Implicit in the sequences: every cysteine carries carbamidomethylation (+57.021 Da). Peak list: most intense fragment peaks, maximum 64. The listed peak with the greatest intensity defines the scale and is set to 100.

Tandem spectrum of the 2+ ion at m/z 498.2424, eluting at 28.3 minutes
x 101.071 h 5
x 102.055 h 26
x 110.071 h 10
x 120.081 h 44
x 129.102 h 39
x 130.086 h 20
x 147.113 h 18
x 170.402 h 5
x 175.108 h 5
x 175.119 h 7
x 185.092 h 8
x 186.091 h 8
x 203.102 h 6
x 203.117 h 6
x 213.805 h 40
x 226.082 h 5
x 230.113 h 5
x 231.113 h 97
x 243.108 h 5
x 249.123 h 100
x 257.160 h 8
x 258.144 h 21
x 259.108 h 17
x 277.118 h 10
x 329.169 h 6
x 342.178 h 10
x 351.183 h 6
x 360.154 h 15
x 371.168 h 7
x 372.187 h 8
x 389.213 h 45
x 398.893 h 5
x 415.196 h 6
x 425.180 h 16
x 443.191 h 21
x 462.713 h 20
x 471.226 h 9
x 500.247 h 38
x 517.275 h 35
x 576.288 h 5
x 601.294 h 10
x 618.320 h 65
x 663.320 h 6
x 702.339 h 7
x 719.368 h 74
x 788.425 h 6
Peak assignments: 147.113 is y(1) | 389.213 is y(3) | 517.275 is y(4) | 618.320 is y(5) | 719.368 is y(6) | 277.118 is b(2) | 129.102 is y(1)-18 | 130.086 is y(1)-17 | 257.160 is y(2)-18 | 258.144 is y(2)-17 | 372.187 is y(3)-17 | 500.247 is y(4)-17 | 601.294 is y(5)-17 | 702.339 is y(6)-17 | 351.183 is y(6)-18^2 | 259.108 is b(2)-18 | 360.154 is b(3)-18 | 102.055 is a(1) | 249.123 is a(2) | 175.108 is int. TT-28 | 185.092 is int. TT-18 | 203.102 is int. TT | 230.113 is int. TQ | 243.108 is int. QN | 371.168 is int. QNQ | 101.071 is immonium Q | 120.081 is immonium F
Interpretation: EFTTQNQK
Reliability: 0.99
Also possible: none close
Calculated monoisotopic mass: 994.4720 Da | Mass error: -1.7 ppm | Bond coverage: 5 of 7 | Protein match: LIM domain and actin-binding protein 1 (Lima1, Q9ERG0) | Location: 712-719 | Precursor neutral mass: 994.470 Da

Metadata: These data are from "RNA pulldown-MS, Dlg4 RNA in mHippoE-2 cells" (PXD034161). Sampled organism(s): Mus musculus. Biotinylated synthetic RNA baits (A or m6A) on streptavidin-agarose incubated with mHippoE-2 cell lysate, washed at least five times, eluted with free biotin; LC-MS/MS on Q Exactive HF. Sample conditions: strain: mHippoE-2; material: hippocampal cell line lysate; extract: RNA pulldown, streptavidin-agarose, biotin elution. Cleavage enzyme: trypsin. The data come from Q Exactive HF.